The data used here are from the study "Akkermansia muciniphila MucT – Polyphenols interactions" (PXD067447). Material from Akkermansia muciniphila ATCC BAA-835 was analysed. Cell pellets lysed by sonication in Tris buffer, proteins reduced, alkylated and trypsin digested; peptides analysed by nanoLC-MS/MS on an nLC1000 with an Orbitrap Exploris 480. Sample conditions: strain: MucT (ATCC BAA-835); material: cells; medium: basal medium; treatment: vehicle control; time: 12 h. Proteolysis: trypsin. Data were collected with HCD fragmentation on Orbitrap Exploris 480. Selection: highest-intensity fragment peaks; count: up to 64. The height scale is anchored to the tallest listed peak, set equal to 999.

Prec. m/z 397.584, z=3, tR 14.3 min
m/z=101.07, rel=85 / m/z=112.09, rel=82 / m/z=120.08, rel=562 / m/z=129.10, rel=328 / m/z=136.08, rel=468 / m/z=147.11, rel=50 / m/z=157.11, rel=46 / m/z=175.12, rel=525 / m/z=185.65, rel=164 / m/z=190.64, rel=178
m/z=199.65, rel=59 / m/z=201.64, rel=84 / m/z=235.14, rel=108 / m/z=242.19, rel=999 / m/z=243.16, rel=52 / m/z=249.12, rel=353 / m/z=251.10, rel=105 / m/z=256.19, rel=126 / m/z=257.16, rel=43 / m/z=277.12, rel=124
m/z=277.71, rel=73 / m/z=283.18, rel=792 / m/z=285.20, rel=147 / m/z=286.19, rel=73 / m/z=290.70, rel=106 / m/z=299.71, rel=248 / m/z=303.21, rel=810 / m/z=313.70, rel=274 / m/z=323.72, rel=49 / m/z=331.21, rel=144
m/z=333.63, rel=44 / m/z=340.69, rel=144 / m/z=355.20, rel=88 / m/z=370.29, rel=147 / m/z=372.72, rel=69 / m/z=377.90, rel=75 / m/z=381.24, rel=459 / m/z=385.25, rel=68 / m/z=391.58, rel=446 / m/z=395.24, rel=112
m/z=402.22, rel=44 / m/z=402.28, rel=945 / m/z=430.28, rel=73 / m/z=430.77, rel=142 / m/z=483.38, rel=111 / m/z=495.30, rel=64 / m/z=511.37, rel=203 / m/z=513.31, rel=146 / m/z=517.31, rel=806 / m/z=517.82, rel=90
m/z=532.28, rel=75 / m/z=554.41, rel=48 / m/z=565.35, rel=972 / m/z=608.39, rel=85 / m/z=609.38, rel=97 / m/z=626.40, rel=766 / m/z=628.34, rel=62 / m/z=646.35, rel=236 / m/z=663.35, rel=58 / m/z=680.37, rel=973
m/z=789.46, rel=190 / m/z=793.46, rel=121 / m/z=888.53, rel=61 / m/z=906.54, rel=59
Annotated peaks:
680.37  y5
565.35  y4
402.28  y3
303.21  y2
283.18  y4^2+
626.40  b5
175.12  y1
136.08  Imm-Y
391.58  precursor-H2O^3+
313.70  b5^2+
511.37  b4
789.46  b6
190.64  b3-H2O^2+
285.20  b2
370.29  a3
340.69  y5^2+
256.19  b4^2+
793.46  y6
395.24  b6^2+
483.38  a4
609.38  b5-NH3
517.82  y8^2+
608.39  b5-H2O
201.64  y3^2+
112.09  Imm-R-NH3
286.19  y2-NH3
385.25  y3-NH3
888.53  b7
906.54  y7
199.65  b3^2+
663.35  y5-NH3
157.11  y1-H2O
Best hit: RKLLDYVKR, secure, 99%
Chemical formula: C54H95N17O13 | Intensity explained: 61% | Cleavages seen: 8 of 8 | Source protein: Small ribosomal subunit protein uS15 (rpsO, B2UNB0) | Location: 59-67 | Protein's organism: Akkermansia muciniphila | Neutral mass: 1189.730 Da | Residues whose order the peaks leave open: none